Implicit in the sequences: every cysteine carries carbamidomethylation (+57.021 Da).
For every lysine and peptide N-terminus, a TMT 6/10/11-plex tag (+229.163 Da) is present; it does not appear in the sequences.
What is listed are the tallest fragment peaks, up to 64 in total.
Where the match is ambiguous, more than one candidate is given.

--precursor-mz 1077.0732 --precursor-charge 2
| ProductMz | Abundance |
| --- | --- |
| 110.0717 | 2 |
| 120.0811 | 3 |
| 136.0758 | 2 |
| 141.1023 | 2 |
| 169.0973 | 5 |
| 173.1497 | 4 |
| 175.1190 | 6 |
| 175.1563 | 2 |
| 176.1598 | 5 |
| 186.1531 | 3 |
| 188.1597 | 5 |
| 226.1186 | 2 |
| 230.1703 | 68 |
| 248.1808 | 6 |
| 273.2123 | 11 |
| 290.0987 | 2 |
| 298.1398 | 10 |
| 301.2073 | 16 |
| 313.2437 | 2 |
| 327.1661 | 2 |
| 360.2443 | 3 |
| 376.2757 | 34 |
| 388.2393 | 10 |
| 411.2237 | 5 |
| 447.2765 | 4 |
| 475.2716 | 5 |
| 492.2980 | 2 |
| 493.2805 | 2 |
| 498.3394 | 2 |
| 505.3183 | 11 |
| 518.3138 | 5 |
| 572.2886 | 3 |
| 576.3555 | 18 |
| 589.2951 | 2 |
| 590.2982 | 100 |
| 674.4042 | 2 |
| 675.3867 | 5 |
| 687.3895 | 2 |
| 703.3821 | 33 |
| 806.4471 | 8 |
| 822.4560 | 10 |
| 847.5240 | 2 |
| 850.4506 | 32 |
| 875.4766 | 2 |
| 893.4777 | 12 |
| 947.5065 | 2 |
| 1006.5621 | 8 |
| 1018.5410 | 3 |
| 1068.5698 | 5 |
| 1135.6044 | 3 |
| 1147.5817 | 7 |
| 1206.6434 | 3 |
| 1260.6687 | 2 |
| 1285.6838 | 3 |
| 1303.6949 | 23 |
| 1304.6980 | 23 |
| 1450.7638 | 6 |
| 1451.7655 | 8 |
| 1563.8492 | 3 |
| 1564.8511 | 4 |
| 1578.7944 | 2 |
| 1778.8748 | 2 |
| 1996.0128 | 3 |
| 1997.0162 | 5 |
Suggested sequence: ASSDIFPAELSTEAEK
Probability correct: 0.99
Mods: only the fixed ones; Monoisotopic mass: 2152.1305 Da; Matched intensity: 87%; Bonds covered: 14 of 15; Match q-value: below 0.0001
Matched peaks:
120.0811  F immonium
141.1023  int(PA-CO)
169.0973  int(PA)
230.1703  intact tag
273.2123  a1
290.0987  int(SSD)
298.1398  int(PAE)
301.2073  b1
360.2443  a2
376.2757  y1
388.2393  b2
411.2237  int(PAEL)
447.2765  a3
475.2716  b3
505.3183  y2
572.2886  b4-H2O
576.3555  y3
590.2982  b4
675.3867  a5
687.3895  y4-H2O
703.3821  b5
806.4471  y5
822.4560  a6
850.4506  b6
893.4777  y6
947.5065  b7
1006.5621  y7
1018.5410  b8
1135.6044  y8
1147.5817  b9
1206.6434  y9
1260.6687  b10
1285.6838  y10-H2O
1303.6949  y10
1304.6980  y10 isotope
1450.7638  y11
1451.7655  y11 isotope
1563.8492  y12
1564.8511  y12 isotope

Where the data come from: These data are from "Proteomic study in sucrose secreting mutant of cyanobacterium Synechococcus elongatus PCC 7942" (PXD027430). The sample originates from Synechococcus elongatus PCC 7942 = FACHB-805. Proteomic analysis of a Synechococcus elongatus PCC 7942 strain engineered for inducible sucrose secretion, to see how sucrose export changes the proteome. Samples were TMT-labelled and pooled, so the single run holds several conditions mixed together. Experimental condition: strain: PCC 7942. enzyme=trypsin. Measured on Q Exactive HF.